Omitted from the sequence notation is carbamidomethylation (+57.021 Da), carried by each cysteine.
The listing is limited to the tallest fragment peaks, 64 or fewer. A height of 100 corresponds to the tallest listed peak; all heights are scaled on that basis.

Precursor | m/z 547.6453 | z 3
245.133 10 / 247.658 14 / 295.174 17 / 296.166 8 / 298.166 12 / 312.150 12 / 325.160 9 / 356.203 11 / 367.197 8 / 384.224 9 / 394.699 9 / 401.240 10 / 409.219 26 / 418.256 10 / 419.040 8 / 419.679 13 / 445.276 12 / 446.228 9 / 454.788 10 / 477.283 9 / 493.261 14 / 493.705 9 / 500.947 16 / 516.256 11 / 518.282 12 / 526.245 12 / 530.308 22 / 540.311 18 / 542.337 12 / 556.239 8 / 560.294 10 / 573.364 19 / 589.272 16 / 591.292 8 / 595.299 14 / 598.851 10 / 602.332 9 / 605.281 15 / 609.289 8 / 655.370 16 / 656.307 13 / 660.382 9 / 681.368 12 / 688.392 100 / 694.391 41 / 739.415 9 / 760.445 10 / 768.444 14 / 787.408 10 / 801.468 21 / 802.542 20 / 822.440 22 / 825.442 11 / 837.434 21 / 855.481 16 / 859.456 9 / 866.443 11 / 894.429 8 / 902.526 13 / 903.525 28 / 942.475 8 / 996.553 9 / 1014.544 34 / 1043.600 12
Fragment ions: 573.364: y5, 688.392: y6 +D, 801.468: y7 +I, 401.240: y7^2+, 902.526: y8 +T, 540.311: b5, 739.415: b7 +AQ, 598.851: y11-18^2+, 409.219: b4-18, 384.224: QALA internal
Peptide call: QVQALAQTIDDVVLK (fairly confident, 90%)
Mods: none
Precursor error: -0.3 ppm
Bonds covered: 5 of 14
From protein: 1-acyl-sn-glycerol-3-phosphate acyltransferase (SAMN05444388_101670, A0A1M5H237)
Order taken from the database: Q1-L5, A6-Q7, D11-K15

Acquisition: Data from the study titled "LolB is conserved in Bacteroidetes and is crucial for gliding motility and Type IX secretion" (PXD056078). The material is from Flavobacterium johnsoniae. Cleavage enzyme: trypsin. The spectra were recorded on timsTOF Pro.